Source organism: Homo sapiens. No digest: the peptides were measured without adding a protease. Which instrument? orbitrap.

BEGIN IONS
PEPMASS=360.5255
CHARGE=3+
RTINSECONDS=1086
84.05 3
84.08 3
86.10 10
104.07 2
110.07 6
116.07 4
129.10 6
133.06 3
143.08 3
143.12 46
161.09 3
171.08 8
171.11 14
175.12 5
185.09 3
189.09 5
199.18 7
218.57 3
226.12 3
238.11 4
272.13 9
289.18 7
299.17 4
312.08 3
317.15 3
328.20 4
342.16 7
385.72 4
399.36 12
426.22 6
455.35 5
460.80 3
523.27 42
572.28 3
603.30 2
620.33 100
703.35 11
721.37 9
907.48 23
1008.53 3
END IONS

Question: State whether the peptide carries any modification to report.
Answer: Negative.

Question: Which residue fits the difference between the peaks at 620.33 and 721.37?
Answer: The two peaks differ by 101.04; this matches threonine (T), residue mass 101.05.

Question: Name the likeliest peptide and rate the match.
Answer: {"AVSTTPPHNR": "firm"}

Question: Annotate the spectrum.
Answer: 110.07 [H immonium] | 143.12 [a2] | 161.09 [internal-ST-CO] | 171.08 [internal-ST-H2O] | 171.11 [b2] | 175.12 [y1] | 189.09 [internal-ST] | 426.22 [y3] | 523.27 [y4] | 603.30 [y5-NH3] | 620.33 [y5] | 721.37 [y6]

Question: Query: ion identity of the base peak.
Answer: m/z 620.33 is labelled y5, which refers to the last 5 residues (PPHNR), charge 1+.

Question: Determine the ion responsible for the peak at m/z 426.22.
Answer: m/z 426.22 corresponds to y3, i.e. the last 3 residues (HNR), charge 1+.